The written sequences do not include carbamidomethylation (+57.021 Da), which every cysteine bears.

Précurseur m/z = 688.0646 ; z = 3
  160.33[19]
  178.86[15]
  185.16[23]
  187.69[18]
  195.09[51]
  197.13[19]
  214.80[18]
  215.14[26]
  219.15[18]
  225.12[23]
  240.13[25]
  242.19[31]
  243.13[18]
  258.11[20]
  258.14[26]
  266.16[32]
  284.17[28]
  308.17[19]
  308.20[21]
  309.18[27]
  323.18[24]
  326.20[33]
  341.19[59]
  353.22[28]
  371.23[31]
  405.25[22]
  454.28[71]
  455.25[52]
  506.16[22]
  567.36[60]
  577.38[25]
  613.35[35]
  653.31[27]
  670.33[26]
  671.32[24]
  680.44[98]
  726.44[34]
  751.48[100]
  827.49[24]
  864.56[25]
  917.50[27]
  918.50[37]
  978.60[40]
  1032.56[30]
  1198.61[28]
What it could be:
1. LKELELTQENLALILGHK [0.99]
Modified residues: none | Calculated mass: 2061.1834 Da | Intensity explained: 68% | Species: Flavobacterium johnsoniae | Precursor neutral mass: 2061.172 Da | Stretches of unproven order: L1-K2, L4-E5, Q8-E9, H17-K18
Peak identities: 751.48 y7, 680.44 y6, 454.28 y4, 567.36 y5, 341.19 y3, 195.09 GH internal, 978.60 y9, 613.35 b5, 726.44 b6, 266.16 y2-18, 242.19 b2, 371.23 b3, 284.17 y2, 353.22 b3-18, 1198.61 b10, 215.14 LT internal, 258.14 KE internal, 864.56 y8, 240.13 KE-18 internal, 827.49 b7, 323.18 y3-18, 225.12 EL-18 internal, 405.25 b7-18^2, 258.11 QE internal, 308.17 LGH internal, 197.13 LT-18 internal, 243.13 EL internal

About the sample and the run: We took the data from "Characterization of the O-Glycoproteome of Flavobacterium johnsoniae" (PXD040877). The sample was obtained from Flavobacterium johnsoniae UW101. Proteolytic enzyme: trypsin. The instrument was Orbitrap Fusion Lumos.